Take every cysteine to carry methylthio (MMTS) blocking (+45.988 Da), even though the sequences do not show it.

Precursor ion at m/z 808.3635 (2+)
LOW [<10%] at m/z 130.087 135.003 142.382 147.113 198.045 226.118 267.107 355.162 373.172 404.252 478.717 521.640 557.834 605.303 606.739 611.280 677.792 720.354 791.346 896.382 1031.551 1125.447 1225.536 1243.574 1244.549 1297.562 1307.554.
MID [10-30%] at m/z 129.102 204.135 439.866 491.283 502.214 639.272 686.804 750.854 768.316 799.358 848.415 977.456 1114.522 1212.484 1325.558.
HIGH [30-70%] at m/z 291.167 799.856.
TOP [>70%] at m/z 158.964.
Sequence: DKEEHEQNDSISGK
Match probability: 99%
PTMs: none | Chemical formula: C64H102N20O29 | Calculated mass: 1614.7122 Da | Intensity explained: 72% | Backbone bonds with an ion: 12 of 13 | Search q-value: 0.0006 | From protein: PHD finger protein 3 (PHF3, Q92576) | Location: 290-303 | Organism: Homo sapiens | Measured neutral mass: 1614.712 Da | Cleavage: one end was not made by the enzyme | Order taken from the database: N8-D9
Assigned peaks: 129.102 y1-H2O | 130.087 y1-NH3 | 147.113 y1 | 204.135 y2 | 226.118 b2-H2O | 267.107 internal-EH | 291.167 y3 | 355.162 b3-H2O | 373.172 b3 | 404.252 y4 | 491.283 y5 | 502.214 b4 | 606.739 b10^2+ | 611.280 a5 | 639.272 b5 | 677.792 y12-H2O^2+ | 686.804 y12^2+ | 720.354 y7 | 750.854 y13^2+ | 768.316 b6 | 799.358 precursor-H2O^2+ | 799.856 precursor-NH3^2+ | 848.415 y8 | 896.382 b7 | 977.456 y9 | 1114.522 y10 | 1125.447 b9 | 1212.484 b10 | 1225.536 y11-H2O | 1243.574 y11 | 1297.562 a11 | 1307.554 b11-H2O | 1325.558 b11

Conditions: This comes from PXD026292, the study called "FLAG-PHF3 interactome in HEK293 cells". Sample origin: Homo sapiens. Experimental condition: strain: HEK293T; material: cells (anti-FLAG immunoprecipitate); time: 48 h after transfection. Digested with trypsin. Fragmentation was carried out by HCD, with Q Exactive as the instrument.